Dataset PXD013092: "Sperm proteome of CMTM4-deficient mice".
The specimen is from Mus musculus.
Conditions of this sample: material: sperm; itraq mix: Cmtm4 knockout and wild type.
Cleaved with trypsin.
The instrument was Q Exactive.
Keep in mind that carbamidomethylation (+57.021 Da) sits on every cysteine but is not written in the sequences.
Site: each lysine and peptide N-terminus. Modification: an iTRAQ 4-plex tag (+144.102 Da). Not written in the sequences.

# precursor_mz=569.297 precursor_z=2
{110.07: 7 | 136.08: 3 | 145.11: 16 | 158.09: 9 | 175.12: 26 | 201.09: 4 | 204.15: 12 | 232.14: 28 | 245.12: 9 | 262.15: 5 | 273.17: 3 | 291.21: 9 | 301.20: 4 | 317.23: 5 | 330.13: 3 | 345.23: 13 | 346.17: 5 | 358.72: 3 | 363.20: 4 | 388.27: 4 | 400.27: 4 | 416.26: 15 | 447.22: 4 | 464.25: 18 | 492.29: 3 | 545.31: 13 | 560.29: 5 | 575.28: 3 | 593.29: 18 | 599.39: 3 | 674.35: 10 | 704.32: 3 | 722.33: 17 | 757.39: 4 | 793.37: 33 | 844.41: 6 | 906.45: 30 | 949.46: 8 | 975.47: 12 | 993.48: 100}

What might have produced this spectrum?
SLAEETTSR
How sure: 0.99

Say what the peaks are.
whole tag	145.11
y1-NH3+	158.09
y1+	175.12
internal-AE	201.09
a1+	204.15
b1+	232.14
y2-NH3+	245.12
y2+	262.15
a2+	317.23
internal-AEE	330.13
b2+	345.23
y3-NH3+	346.17
y3+	363.20
a3+	388.27
b3+	416.26
y4-NH3+	447.22
y4+	464.25
b4+	545.31
precursor-H2O++	560.29
y5-H2O+	575.28
y5+	593.29
b5+	674.35
y6-H2O+	704.32
y6+	722.33
b6-H2O+	757.39
y7+	793.37
y8+	906.45